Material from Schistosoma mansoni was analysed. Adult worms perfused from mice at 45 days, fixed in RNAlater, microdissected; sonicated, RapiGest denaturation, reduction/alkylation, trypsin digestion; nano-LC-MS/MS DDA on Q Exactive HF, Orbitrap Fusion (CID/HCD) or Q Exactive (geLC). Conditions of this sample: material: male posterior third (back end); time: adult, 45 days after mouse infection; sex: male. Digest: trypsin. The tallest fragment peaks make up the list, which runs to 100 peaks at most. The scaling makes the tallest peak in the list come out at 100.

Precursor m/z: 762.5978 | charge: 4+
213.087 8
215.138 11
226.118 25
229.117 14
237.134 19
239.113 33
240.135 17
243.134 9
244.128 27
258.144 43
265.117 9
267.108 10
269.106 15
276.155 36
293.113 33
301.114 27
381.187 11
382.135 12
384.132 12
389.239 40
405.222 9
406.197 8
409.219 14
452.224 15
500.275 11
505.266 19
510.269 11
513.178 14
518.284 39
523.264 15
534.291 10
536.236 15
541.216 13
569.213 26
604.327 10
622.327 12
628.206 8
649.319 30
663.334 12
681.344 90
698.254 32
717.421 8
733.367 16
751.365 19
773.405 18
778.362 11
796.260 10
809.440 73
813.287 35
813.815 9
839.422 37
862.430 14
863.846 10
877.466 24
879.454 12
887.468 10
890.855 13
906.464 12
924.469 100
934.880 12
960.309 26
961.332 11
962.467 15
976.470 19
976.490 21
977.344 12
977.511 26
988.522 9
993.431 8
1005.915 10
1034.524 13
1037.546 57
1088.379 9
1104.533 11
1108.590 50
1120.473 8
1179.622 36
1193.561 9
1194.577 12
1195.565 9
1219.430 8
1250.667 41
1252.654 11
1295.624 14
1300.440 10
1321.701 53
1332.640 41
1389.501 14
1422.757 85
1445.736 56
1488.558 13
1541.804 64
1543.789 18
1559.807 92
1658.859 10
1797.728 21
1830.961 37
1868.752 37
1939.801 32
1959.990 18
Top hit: NADMHEDM(+15.99)QETAVHTAAAALDKYEIEK
Chance of being right: 99%
Modified residues: oxidation on M8 | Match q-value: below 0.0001 | Taxon: Schistosoma mansoni | Order taken from the database: N1-D3, M4-H5, T11-A12, E26-K27
Ion assignments:
y2 +EK: 276.155
y3 +I: 389.239
y4 +E: 518.284
y5 +Y: 681.344
y6 +K: 809.440
y6 2+: 405.222
y7 +D: 924.469
y8 +L: 1037.546
y9 +A: 1108.590
y10 +A: 1179.622
y11 +A: 1250.667
y12 +A: 1321.701
y13 +T: 1422.757
y14 +H: 1559.807
y15 +V: 1658.859
y17 +TA: 1830.961
y18 +E: 1959.990
b3 +NAD: 301.114
b5 +MH: 569.213
b6 +E: 698.254
b7 +D: 813.287
b8 +M(+15.99): 960.309
b9 +Q: 1088.379
b12 +ETA: 1389.501
b13 +V: 1488.558
b15 2+ +HT: 863.846
b16 +A: 1797.728
b17 +A: 1868.752
b17 2+: 934.880
b18 +A: 1939.801
b19 2+ +A: 1005.915
y2-H2O: 258.144
y4-H2O: 500.275
y5-H2O: 663.334
y7-H2O: 906.464
y8-H2O 2+: 510.269
y14-H2O: 1541.804
b7-NH3: 796.260
b11-H2O: 1300.440
b16-NH3 2+: 890.855
a5: 541.216
EI-CO internal: 215.138
LD internal: 229.117
VH internal: 237.134
HT internal: 239.113
EI internal: 243.134
DK internal: 244.128
YE-CO internal: 265.117
HE internal: 267.108
MH internal: 269.106
YE internal: 293.113
HTAA internal: 381.187
HED internal: 382.135
DMH internal: 384.132
YEI internal: 406.197
TAVH internal: 409.219
DMHE internal: 513.178
KYEI internal: 534.291
DKYE internal: 536.236